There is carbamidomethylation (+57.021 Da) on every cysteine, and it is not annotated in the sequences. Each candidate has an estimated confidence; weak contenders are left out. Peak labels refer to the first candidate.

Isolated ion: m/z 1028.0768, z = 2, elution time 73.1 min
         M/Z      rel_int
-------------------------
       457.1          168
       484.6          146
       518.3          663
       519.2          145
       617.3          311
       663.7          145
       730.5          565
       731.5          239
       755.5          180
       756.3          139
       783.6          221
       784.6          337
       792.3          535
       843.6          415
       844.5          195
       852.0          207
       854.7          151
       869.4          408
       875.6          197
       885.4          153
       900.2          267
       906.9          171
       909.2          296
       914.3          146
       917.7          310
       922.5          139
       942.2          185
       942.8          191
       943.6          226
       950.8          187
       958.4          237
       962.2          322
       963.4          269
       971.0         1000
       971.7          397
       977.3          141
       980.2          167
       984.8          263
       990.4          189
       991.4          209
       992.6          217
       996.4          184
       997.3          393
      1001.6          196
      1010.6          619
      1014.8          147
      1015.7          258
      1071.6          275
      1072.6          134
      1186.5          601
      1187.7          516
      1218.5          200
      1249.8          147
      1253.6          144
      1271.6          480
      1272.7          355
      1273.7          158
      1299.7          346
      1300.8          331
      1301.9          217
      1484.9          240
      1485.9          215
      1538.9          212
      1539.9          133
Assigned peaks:
| m/z | ion |
|---|---|
| 518.3 | y5+ |
| 617.3 | y6+ +V |
| 730.5 | y7+ +L |
| 843.6 | y8+ +I |
| 1071.6 | y10+ +EV |
| 1186.5 | y11+ +D |
| 1299.7 | y12+ +I |
| 1484.9 | y14+ +GK |
| 971.0 | y19++ |
| 869.4 | b9+ |
| 519.2 | y5+ isotope |
| 731.5 | y7+ isotope |
| 844.5 | y8+ isotope |
| 1072.6 | y10+ isotope |
| 1187.7 | y11+ isotope |
| 1300.8 | y12+ isotope |
| 1485.9 | y14+ isotope |
Best match: DAGIDVGKIDEVILVGGQTR
Reliability: 0.99
Lower-ranked matches: none found
Modifications: none; Calculated monoisotopic mass: 2054.1008 Da; Mass error: +18.6 ppm; Matched intensity: 38%

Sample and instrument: The digest was prepared with trypsin. Recorded with CID fragmentation (instrument: Orbitrap Fusion). Fragments were measured at unit resolution, so match them within 0.5 m/z.